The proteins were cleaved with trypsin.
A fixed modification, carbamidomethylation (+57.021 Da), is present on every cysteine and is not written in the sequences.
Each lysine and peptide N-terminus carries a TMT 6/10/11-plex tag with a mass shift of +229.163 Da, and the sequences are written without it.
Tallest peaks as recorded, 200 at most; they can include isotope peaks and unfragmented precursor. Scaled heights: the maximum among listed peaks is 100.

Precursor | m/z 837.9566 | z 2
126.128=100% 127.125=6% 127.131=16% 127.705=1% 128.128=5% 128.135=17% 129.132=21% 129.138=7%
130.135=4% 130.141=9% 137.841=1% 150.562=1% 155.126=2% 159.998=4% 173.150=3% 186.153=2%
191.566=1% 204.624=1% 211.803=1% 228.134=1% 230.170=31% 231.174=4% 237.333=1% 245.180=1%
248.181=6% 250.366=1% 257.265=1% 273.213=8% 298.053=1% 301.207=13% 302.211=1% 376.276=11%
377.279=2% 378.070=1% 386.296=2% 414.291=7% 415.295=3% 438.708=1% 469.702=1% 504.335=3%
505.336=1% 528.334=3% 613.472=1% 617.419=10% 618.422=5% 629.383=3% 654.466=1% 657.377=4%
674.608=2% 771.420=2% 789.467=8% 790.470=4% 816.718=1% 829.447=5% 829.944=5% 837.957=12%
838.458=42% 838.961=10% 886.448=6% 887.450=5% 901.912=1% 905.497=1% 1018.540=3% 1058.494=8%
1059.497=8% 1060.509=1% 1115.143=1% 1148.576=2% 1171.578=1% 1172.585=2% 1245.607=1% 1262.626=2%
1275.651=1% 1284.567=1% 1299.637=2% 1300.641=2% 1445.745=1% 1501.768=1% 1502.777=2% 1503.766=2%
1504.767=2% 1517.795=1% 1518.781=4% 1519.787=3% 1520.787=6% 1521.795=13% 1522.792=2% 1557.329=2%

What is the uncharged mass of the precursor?
1673.899 Da, calculated as (m/z − 1.00728) × 2.

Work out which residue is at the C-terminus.
Lysine [K].

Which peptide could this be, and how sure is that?
ALNENDGDLQK
Posterior probability: 0.99
Runners-up: none found

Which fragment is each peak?
| m/z | ion |
|---|---|
| 126.128 | reporter ion |
| 230.170 | tag ion |
| 129.132 | reporter ion |
| 128.135 | reporter ion |
| 127.131 | reporter ion |
| 301.207 | b1 |
| 837.957 | p^2+ |
| 376.276 | y1 |
| 617.419 | y3 |
| 130.141 | reporter ion |
| 789.467 | y5 |
| 1058.494 | b8 |
| 273.213 | a1 |
| 1059.497 | b8 isotope |
| 129.138 | reporter ion |
| 414.291 | b2 |
| 886.448 | b6 |
| 127.125 | reporter ion |
| 829.944 | p-NH3^2+ isotope |
| 618.422 | y3 isotope |
| 887.450 | b6 isotope |
| 128.128 | reporter ion |
| 829.447 | p-NH3^2+ |
| 130.135 | reporter ion |
| 790.470 | y5 isotope |
| 657.377 | b4 |
| 231.174 | tag ion isotope |
| 504.335 | y2 |
| 528.334 | b3 |
| 629.383 | a4 |
| 415.295 | b2 isotope |
| 1018.540 | y7 |
| 386.296 | a2 |
| 377.279 | y1 isotope |
| 1300.641 | b10 isotope |
| 1299.637 | b10 |
| 771.420 | b5 |
| 1172.585 | b9 isotope |
| 1060.509 | b8 2nd isotope |
| 505.336 | y2 isotope |
| 1171.578 | b9 |
| 302.211 | b1 isotope |
| 228.134 | int(LN) |